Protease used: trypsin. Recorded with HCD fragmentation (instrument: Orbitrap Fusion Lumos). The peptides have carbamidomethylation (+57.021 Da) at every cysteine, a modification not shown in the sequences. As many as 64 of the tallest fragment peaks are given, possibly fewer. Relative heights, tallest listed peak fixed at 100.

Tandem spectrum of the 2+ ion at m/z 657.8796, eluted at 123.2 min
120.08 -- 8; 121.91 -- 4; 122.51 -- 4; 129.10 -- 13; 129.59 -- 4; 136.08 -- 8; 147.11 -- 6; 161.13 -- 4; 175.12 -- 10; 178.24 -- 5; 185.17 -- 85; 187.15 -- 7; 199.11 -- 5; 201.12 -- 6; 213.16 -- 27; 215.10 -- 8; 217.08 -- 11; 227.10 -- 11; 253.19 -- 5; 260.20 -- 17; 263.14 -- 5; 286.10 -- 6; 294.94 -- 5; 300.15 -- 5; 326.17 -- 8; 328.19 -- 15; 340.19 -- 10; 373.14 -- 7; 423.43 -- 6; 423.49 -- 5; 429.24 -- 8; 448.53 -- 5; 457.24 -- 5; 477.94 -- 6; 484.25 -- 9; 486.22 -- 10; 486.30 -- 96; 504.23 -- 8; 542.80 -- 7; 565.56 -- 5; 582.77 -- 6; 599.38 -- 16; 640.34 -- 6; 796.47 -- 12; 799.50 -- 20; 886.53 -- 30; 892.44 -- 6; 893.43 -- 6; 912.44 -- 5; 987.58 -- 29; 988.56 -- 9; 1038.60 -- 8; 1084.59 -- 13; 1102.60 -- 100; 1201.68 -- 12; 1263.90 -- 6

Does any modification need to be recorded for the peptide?
No.

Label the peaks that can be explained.
y_1-H2O = 129.10, y_1 = 147.11, a_2 = 185.17, internal PE-CO = 199.11, internal SL = 201.12, b_2 = 213.16, internal VD = 215.10, internal DT = 217.08, internal PE = 227.10, y_2 = 260.20, b_3 = 328.19, internal LPE = 340.19, b_4 = 429.24, y_4 = 486.30, y_10-H2O^2 = 542.80, y_5 = 599.38, y_7 = 799.50, y_8 = 886.53, y_9 = 987.58, y_10-H2O = 1084.59, y_10 = 1102.60, y_11 = 1201.68

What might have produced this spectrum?
1) LVDTSSLLPELK | almost certain, 99%